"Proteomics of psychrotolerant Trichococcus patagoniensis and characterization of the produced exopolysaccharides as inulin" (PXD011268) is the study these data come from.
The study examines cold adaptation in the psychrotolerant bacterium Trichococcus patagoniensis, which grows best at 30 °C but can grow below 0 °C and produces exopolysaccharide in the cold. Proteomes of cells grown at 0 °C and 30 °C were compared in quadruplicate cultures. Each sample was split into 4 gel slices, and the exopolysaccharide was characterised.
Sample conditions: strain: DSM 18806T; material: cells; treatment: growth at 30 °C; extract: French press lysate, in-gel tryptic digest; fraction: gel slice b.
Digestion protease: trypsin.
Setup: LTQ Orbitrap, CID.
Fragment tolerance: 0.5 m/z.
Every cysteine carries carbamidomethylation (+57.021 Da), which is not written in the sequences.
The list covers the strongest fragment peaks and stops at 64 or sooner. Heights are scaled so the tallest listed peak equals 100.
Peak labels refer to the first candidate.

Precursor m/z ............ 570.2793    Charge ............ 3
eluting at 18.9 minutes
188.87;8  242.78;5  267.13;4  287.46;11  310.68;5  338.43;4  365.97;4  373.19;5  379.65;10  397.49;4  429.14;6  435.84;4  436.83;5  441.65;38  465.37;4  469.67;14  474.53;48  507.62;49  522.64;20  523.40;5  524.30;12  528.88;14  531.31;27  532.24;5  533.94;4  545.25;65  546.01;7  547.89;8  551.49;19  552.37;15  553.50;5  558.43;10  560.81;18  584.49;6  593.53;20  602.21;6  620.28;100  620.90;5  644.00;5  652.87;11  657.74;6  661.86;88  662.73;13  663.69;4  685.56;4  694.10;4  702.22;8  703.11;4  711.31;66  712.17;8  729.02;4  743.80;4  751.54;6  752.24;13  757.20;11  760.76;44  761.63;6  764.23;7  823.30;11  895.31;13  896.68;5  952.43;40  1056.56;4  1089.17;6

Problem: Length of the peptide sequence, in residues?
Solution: A total of 15 residues.

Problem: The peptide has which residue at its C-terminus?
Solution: Arginine [R].

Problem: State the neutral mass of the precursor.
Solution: It is 1707.816 Da, since (m/z − 1.00728) × 3 gives that value.

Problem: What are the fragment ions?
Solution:
188.87 → b2
310.68 → y5++
441.65 → y11+++
474.53 → y12+++
507.62 → y13+++
524.30 → b5
528.88 → y9++
545.25 → b10++
551.49 → y14+++
593.53 → y10++ or b11++
602.21 → y5-H2O
620.28 → y5
661.86 → y11++
711.31 → y12++
752.24 → b7
757.20 → y6
760.76 → y13++
823.30 → b8
952.43 → b9
1056.56 → y9

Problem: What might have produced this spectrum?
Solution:
- GMVVHEVAEHPSNFR, probability 0.99